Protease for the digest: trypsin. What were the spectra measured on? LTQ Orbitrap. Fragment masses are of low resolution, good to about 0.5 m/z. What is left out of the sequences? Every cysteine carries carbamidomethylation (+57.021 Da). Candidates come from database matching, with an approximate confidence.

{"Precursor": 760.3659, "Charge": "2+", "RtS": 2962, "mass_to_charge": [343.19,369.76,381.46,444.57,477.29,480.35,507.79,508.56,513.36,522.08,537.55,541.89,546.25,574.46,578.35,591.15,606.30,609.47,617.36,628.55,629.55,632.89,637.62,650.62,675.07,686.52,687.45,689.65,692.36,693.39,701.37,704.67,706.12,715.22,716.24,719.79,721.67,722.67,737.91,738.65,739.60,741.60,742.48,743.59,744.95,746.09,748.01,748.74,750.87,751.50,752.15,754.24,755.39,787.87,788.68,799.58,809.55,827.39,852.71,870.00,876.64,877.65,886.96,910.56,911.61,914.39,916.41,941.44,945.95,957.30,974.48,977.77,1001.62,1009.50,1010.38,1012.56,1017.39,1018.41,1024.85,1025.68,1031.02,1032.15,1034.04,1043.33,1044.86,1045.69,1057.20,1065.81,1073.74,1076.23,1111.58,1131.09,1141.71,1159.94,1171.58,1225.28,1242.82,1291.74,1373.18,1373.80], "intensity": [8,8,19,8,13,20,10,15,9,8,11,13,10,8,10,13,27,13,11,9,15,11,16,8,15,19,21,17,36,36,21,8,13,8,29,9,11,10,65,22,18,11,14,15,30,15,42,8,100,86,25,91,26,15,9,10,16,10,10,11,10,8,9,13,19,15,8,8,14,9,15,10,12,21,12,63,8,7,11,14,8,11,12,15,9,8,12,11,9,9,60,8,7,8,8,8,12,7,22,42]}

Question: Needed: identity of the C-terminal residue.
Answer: Lysine (K)

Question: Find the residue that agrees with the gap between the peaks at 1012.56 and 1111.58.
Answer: Taking the difference yields 99.02, in agreement with valine (V), residue mass 99.07.

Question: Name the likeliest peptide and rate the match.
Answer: GFGFVTFASEQAMK [99%]

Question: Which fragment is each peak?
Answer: 477.29 y4 | 480.35 a5 | 606.30 y5 | 609.47 b6 | 693.39 y6 | 750.87 precursor-H2O 2+ | 809.55 b8-H2O | 827.39 b8 | 911.61 y8 | 1012.56 y9 | 1111.58 y10 | 1171.58 b11 | 1373.80 b13

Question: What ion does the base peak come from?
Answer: The signal at m/z 750.87 is annotated precursor-H2O 2+: the whole peptide after loss of water.

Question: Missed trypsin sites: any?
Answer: No missed cleavages.

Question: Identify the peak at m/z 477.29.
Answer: The m/z 477.29 peak is y4, meaning the last 4 residues (QAMK), charge 1+.

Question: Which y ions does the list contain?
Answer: y4, y5, y6, y8, y9 and y10.